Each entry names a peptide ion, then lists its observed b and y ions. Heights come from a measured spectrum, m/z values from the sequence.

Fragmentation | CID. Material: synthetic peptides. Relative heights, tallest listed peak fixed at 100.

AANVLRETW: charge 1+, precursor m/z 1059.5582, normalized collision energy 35
306.14 1 y2
356.19 20 b4
435.19 2 y3
469.28 23 b5
591.29 28 y4
625.38 100 b6
704.37 24 y5
754.42 61 b7
803.44 31 y6
855.47 65 b8
917.48 18 y7
988.52 8 y8

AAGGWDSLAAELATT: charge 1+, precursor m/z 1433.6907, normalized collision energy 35
443.20 1 b5
534.28 1 y5
558.23 3 b6
605.31 1 y6
645.26 1 b7
676.35 1 y7
758.35 9 b8
789.44 1 y8
829.38 17 b9
876.47 1 y9
900.42 15 b10
991.49 1 y10
1029.46 38 b11
1142.55 74 b12
1177.57 8 y11
1213.58 100 b13
1234.59 1 y12
1291.62 4 y13
1314.63 69 b14
1362.65 1 y14

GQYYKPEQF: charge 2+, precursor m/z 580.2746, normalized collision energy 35
166.09 4 y1
186.09 26 b2
294.14 8 y2
324.67 1 y5^2
349.15 33 b3
369.18 1 b6^2
406.20 1 y6^2
423.19 1 y3
433.71 2 b7^2
487.73 9 y7^2
497.74 31 b8^2
512.21 34 b4
520.24 48 y4
640.31 19 b5
648.34 36 y5
737.36 1 b6
811.40 63 y6
866.40 38 b7
974.46 100 y7
994.46 38 b8
1102.52 1 y8

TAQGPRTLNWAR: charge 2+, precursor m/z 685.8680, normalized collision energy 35
246.16 46 y2
301.15 4 b3
356.69 1 b7^2
358.17 6 b4
413.23 3 b8^2
432.24 16 y3
455.22 3 b5
470.25 3 b9^2
507.29 8 y8^2
535.80 15 y9^2
546.28 18 y4
563.29 5 b10^2
598.81 5 b11^2
599.83 15 y10^2
611.33 29 b6
635.34 14 y11^2
659.36 24 y5
712.37 4 b7
760.41 26 y6
825.46 15 b8
916.51 1 y7
939.50 31 b9
1013.56 1 y8
1070.59 2 y9
1125.58 100 b10
1196.62 67 b11
1198.64 2 y10

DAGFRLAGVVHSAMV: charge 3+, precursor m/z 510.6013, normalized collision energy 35
187.07 3 b2
244.09 1 b3
249.13 3 y2
274.13 1 b5^2
320.16 1 y3
322.17 1 y6^2
366.20 3 b7^2
371.70 1 y7^2
391.16 1 b4
400.21 2 y8^2
407.20 1 y4
435.73 2 y9^2
444.24 7 b9^2
492.27 20 y10^2
544.25 1 y5
547.26 1 b5
562.30 2 b11^2
570.32 3 y11^2
641.34 26 b13^2
643.32 6 y6
660.35 4 b6
672.37 33 y13^2
706.86 100 b14^2
707.88 35 y14^2
731.38 2 b7
742.39 1 y7
788.40 2 b8
799.41 3 y8
887.47 1 b9
983.53 1 y10

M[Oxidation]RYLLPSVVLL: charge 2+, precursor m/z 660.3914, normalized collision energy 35
245.19 8 y2
304.14 1 b2
344.25 3 y3
439.23 1 b7^2
443.32 1 y4
467.21 1 b3
488.77 13 b8^2
530.35 1 y5
538.30 100 b9^2
580.29 4 b4
594.84 95 b10^2
627.41 23 y6
693.38 24 b5
740.49 2 y7
790.43 1 b6
853.58 1 y8
877.46 1 b7
976.53 12 b8
1016.64 1 y9
1075.60 23 b9
1172.74 1 y10
1188.68 1 b10